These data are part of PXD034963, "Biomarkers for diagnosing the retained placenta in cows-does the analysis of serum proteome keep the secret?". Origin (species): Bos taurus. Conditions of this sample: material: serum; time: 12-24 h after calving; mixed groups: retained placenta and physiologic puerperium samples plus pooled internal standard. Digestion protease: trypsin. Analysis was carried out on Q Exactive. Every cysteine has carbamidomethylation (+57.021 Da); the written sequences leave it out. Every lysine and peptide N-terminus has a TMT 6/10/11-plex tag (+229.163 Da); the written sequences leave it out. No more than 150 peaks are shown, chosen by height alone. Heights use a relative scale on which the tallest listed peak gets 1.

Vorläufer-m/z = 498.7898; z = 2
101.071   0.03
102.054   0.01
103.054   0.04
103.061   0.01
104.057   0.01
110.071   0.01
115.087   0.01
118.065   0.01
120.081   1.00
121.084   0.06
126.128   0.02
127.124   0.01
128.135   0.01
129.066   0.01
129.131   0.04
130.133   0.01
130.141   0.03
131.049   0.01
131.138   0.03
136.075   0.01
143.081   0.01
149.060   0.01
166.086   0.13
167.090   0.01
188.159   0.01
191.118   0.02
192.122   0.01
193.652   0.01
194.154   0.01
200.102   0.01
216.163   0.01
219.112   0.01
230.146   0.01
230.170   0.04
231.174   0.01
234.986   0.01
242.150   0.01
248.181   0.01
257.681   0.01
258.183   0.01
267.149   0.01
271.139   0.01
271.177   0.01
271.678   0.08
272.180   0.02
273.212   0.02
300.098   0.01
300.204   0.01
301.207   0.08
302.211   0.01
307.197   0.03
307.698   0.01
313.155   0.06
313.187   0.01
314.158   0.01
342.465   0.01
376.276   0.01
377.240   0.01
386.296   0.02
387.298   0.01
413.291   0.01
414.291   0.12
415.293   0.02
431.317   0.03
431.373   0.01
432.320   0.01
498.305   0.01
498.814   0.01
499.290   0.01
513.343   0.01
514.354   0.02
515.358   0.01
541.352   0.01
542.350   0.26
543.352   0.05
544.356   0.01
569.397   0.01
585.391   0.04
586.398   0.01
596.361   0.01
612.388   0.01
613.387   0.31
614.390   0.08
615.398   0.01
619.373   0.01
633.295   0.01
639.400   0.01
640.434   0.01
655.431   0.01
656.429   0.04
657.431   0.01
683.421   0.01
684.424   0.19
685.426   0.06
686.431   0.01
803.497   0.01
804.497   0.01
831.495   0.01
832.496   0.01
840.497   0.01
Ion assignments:
y1 +F	166.086
y2 +F	313.155
b1 +A	301.207
b2 +I	414.291
b3 +Q	542.350
b4 +A	613.387
b5 +A	684.424
b6 +F	831.495
b4-NH3	596.361
a1	273.212
a2	386.296
a3	514.354
a4	585.391
a5	656.429
a6	803.497
AA-CO internal	115.087
AA internal	143.081
AF-CO internal	191.118
QA internal	200.102
AF internal	219.112
IQ internal	242.150
QAA internal	271.139
IQA internal	313.187
Imm-Q	101.071
Imm-F	120.081
cleaved tag	230.170
tag reporter	126.128
tag reporter	127.124
tag reporter	128.135
tag reporter	129.131
tag reporter	130.133
tag reporter	130.141
tag reporter	131.138
Imm-F iso1	121.084
y1 iso1	167.090
AF-CO internal iso1	192.122
cleaved tag iso1	231.174
b1 iso1	302.211
y2 iso1	314.158
a2 iso1	387.298
b2 iso1	415.293
a3 iso1	515.358
b3 iso1	543.352
b3 iso2	544.356
a4 iso1	586.398
b4 iso1	614.390
b4 iso2	615.398
a5 iso1	657.431
b5 iso1	685.426
b5 iso2	686.431
a6 iso1	804.497
b6 iso1	832.496
Putative peptide: AIQAAFF
Conf.: 99%
Close rivals: none close
PTMs: only the fixed ones
Precursor mass error: +0.7 ppm
Bond coverage: 6 of 6
Precursor neutral mass: 995.565 Da
Specificity: one end was not made by the enzyme